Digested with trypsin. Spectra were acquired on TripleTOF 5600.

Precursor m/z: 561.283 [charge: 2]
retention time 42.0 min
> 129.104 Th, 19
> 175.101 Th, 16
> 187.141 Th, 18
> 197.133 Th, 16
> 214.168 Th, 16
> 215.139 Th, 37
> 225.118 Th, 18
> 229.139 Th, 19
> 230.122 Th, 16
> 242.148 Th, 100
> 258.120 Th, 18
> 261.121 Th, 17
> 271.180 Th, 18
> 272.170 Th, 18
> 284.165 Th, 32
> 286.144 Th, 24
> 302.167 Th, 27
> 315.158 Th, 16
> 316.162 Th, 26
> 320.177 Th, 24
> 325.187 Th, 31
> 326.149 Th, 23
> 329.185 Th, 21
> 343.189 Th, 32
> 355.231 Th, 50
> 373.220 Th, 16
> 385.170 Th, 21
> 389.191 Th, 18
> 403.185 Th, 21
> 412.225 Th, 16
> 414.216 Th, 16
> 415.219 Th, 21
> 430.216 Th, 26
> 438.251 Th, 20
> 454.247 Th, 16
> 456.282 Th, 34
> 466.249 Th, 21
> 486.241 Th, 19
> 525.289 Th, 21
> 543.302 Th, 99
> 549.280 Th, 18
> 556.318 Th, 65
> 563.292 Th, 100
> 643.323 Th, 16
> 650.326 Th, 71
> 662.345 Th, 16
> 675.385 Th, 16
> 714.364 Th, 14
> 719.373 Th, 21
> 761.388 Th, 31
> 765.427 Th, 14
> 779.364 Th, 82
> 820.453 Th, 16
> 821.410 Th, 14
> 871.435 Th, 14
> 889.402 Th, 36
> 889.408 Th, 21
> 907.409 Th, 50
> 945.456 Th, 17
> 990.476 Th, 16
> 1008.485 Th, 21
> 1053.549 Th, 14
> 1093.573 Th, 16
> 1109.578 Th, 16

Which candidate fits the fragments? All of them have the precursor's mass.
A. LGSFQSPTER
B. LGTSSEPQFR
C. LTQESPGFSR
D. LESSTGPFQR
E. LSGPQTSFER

(C)

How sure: 0.99
Fragment matches:
y4	466.249
y5	563.292
y6	650.326
y7	779.364
y8	907.409
y9	1008.485
b2	215.139
y8-H2O	889.408
y9-H2O	990.476
b3-H2O	325.187
a2	187.141